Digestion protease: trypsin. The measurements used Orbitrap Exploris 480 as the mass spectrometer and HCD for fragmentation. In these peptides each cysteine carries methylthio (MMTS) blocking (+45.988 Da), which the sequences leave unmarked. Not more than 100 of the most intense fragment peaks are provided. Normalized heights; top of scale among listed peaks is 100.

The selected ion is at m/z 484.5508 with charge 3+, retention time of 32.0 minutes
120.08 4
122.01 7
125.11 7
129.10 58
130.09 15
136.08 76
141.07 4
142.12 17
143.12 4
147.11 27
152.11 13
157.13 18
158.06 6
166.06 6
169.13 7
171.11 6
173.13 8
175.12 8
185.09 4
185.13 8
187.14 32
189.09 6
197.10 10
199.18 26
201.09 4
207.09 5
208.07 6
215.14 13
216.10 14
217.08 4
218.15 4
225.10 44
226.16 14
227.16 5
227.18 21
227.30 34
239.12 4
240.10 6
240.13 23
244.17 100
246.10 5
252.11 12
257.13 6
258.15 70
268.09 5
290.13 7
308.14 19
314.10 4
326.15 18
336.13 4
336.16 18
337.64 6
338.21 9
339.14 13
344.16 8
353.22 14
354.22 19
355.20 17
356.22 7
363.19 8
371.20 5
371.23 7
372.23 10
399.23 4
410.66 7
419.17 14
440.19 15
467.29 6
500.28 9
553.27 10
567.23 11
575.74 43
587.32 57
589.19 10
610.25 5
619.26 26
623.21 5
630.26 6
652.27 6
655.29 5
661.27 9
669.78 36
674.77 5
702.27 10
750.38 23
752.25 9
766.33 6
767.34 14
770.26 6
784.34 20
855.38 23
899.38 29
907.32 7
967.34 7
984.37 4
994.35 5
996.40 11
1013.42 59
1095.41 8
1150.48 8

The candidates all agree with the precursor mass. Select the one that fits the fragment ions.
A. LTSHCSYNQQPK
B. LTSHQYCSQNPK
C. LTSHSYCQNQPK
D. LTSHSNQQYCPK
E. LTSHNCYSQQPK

Choice E (LTSHNCYSQQPK). Matching the b and y ions to the spectrum gives 10 for A, 8 for B, 9 for C, 8 for D and 15 for E.

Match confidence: 0.99
Peak labels:
129.10 y1-H2O
130.09 y1-NH3
136.08 Imm-Y
147.11 y1
187.14 a2
189.09 internal-TS
197.10 internal-SH-CO
207.09 internal-SH-H2O
215.14 b2
216.10 internal-SQ
225.10 internal-SH
226.16 y2-H2O
244.17 y2
252.11 internal-HN
257.13 internal-QQ
308.14 internal-TSH-H2O
326.15 internal-TSH
339.14 internal-SHN
344.16 internal-SQQ
354.22 y3-H2O
355.20 y3-NH3
372.23 y3
440.19 internal-TSHN
500.28 y4
553.27 b5
567.23 y9-NH3²⁺
575.74 y9²⁺
587.32 y5
610.25 y10-H2O²⁺
619.26 y10²⁺
661.27 y11-NH3²⁺
669.78 y11²⁺
702.27 b6
750.38 y6
899.38 y7
996.40 y8-NH3
1013.42 y8
1150.48 y9